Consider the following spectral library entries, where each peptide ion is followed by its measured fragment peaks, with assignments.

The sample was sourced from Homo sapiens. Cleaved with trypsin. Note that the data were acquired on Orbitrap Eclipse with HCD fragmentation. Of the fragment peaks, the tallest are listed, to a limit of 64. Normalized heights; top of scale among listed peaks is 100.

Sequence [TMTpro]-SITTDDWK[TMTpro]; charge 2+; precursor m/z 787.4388
<peaks>
159.091 = 4 (immonium W)
173.149 = 4
179.169 = 5
181.606 = 4
181.613 = 14
230.169 = 57
232.176 = 12
233.179 = 18
248.193 = 5
253.121 = 4
305.213 = 41 (whole tag)
364.250 = 10 (a1)
366.685 = 5
374.234 = 6
375.692 = 4
376.249 = 4
388.286 = 15
392.245 = 67 (b1)
404.281 = 6
420.240 = 6
442.271 = 4
451.318 = 77 (y1)
477.334 = 17 (a2)
487.318 = 9 (b2-18)
505.328 = 36 (b2)
562.350 = 5
579.375 = 4
606.375 = 22 (b3)
637.396 = 95 (y2)
648.349 = 8
679.428 = 4 (a4)
689.412 = 4 (b4-18)
707.424 = 15 (b4)
724.451 = 4
752.422 = 42 (y3)
768.385 = 4
778.432 = 10 (prec-18^2)
804.435 = 4 (b5-18)
822.449 = 47 (b5)
840.458 = 5
866.455 = 5
867.450 = 24 (y4)
919.464 = 7 (b6-18)
937.475 = 100 (b6)
968.496 = 20 (y5)
995.516 = 6
1069.543 = 34 (y6)
1095.557 = 14 (a7)
1123.555 = 23 (b7)
1141.563 = 6
1182.624 = 14 (y7)
1189.586 = 4
1269.661 = 14
1341.694 = 7
1344.704 = 17
1395.715 = 8
1398.725 = 7
1399.728 = 8
1400.734 = 12
1412.729 = 35
1413.731 = 46
1416.741 = 40
1417.744 = 41
1418.749 = 71
</peaks>
Match probability: 0.99

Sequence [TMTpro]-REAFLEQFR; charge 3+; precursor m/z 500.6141
<peaks>
116.071 = 3
120.081 = 16 (immonium F)
136.076 = 7
158.092 = 11 (y1-17)
175.119 = 34 (y1)
185.092 = 6
215.139 = 7
220.645 = 5
240.134 = 7
243.134 = 4
250.119 = 4
268.129 = 4
269.124 = 5
287.135 = 5
288.138 = 6
304.162 = 6 (y7^3)
305.161 = 5 (y2-17)
305.215 = 17 (whole tag)
322.188 = 3 (y2)
342.688 = 6
351.167 = 4
393.212 = 4
400.219 = 3
404.736 = 3 (b4^2)
417.246 = 11
427.742 = 6
432.734 = 4
440.283 = 26
444.289 = 3
450.246 = 7 (y3)
461.278 = 4 (b5^2)
467.275 = 5
468.278 = 100
518.294 = 17
525.799 = 6 (b6^2)
539.351 = 11
567.346 = 51
573.332 = 5 (b2-17)
575.315 = 4
579.289 = 8 (y4)
619.341 = 13
644.369 = 6 (b3-17)
646.352 = 3
661.838 = 3
664.848 = 3
669.851 = 4
670.351 = 11
672.357 = 8
672.859 = 10
673.360 = 11
684.367 = 16
692.372 = 8 (y5)
698.387 = 9
741.389 = 3
759.397 = 3
759.437 = 3
785.415 = 20
831.420 = 4
839.440 = 5 (y6)
890.444 = 4
910.477 = 5 (y7)
916.455 = 5
934.465 = 8
1039.520 = 8 (y8)
</peaks>
Match probability: 0.99

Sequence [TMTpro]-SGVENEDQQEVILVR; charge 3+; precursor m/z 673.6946
<peaks>
158.092 = 10 (y1-17)
175.119 = 76 (y1)
181.060 = 5
181.612 = 20
185.128 = 7
185.165 = 10 (internal VI-28)
199.071 = 5
209.055 = 6
213.159 = 9 (internal VI)
216.098 = 7 (internal EN-28)
226.082 = 24 (internal EN-18)
227.066 = 14
230.170 = 6
240.098 = 11 (internal QE-18)
241.082 = 6
244.092 = 26 (internal EN)
257.124 = 5 (internal QQ)
257.160 = 14 (y2-17)
258.108 = 10 (internal QE)
274.187 = 23 (y2)
305.214 = 11 (whole tag)
337.113 = 7
338.098 = 7
342.202 = 5 (internal EVI)
352.114 = 5
355.125 = 12
357.176 = 7 (internal QEV)
369.140 = 8
370.244 = 11 (y3-17)
387.271 = 47 (y3)
392.247 = 12 (b1)
401.178 = 7
419.761 = 9 (y7-18^2)
431.256 = 9 (b2-18)
449.268 = 63 (b2)
451.320 = 9
460.736 = 7
483.790 = 7 (y8-18^2)
500.355 = 46 (y4)
520.341 = 42 (a3)
547.333 = 8
548.336 = 100 (b3)
599.424 = 41 (y5)
646.307 = 5
649.384 = 11 (a4)
677.378 = 75 (b4)
710.455 = 8 (y6-18)
710.828 = 5
728.465 = 54 (y6)
791.421 = 35 (b5)
839.498 = 14 (y7-17)
856.523 = 41 (y7)
920.463 = 15 (b6)
950.531 = 5
966.568 = 6 (y8-18)
967.555 = 21 (y8-17)
984.581 = 25 (y8)
1035.490 = 27 (b7)
1099.608 = 24 (y9)
1163.545 = 10 (b8)
1185.644 = 5
1189.664 = 5
1190.664 = 6
1228.649 = 5 (y10)
</peaks>
Match probability: 0.99